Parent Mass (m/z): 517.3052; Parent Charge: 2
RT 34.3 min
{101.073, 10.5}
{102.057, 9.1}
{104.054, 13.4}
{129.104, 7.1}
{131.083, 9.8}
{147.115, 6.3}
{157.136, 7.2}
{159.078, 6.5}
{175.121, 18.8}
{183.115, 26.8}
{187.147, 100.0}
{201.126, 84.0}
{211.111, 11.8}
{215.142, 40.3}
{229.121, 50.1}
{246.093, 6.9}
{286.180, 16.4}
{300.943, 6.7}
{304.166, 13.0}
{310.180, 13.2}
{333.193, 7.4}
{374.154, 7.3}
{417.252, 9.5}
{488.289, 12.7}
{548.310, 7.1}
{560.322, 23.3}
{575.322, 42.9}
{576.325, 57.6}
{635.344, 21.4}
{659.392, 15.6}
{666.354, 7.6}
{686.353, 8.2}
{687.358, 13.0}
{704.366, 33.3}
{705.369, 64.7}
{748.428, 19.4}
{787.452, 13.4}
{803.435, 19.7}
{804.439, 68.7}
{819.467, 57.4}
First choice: TLALSTQTAK
Estimated probability: 99%
Mods: none
Molecular formula: C44H80N12O16
Calculated mass: 1032.5815 Da
Explained intensity: 38%
Backbone bonds with an ion: 5 of 9
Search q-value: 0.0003
Observed mass: 1032.596 Da
Residues whose order the peaks leave open: T1-L2, T6-A9
Peaks accounted for:
{101.073, 10.5} (Imm-Q)
{102.057, 9.1} (?)
{104.054, 13.4} (?)
{129.104, 7.1} (y1-H2O)
{131.083, 9.8} (?)
{147.115, 6.3} (y1)
{157.136, 7.2} (?)
{159.078, 6.5} (?)
{175.121, 18.8} (?)
{183.115, 26.8} (?)
{187.147, 100.0} (a2)
{201.126, 84.0} (y2-NH3)
{211.111, 11.8} (?)
{215.142, 40.3} (b2)
{229.121, 50.1} (?)
{246.093, 6.9} (?)
{286.180, 16.4} (b3)
{300.943, 6.7} (?)
{304.166, 13.0} (?)
{310.180, 13.2} (?)
{333.193, 7.4} (?)
{374.154, 7.3} (?)
{417.252, 9.5} (?)
{488.289, 12.7} (?)
{548.310, 7.1} (y5)
{560.322, 23.3} (?)
{575.322, 42.9} (?)
{576.325, 57.6} (?)
{635.344, 21.4} (y6)
{659.392, 15.6} (?)
{666.354, 7.6} (?)
{686.353, 8.2} (?)
{687.358, 13.0} (?)
{704.366, 33.3} (?)
{705.369, 64.7} (?)
{748.428, 19.4} (y7)
{787.452, 13.4} (?)
{803.435, 19.7} (?)
{804.439, 68.7} (?)
{819.467, 57.4} (y8)

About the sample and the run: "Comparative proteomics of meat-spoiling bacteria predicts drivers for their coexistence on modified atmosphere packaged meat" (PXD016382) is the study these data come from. Conditions of this sample: material: bacterial cells; medium: meat simulation medium; time: exponential growth phase. Digested with trypsin. Recorded with HCD fragmentation (instrument: Q Exactive HF-X).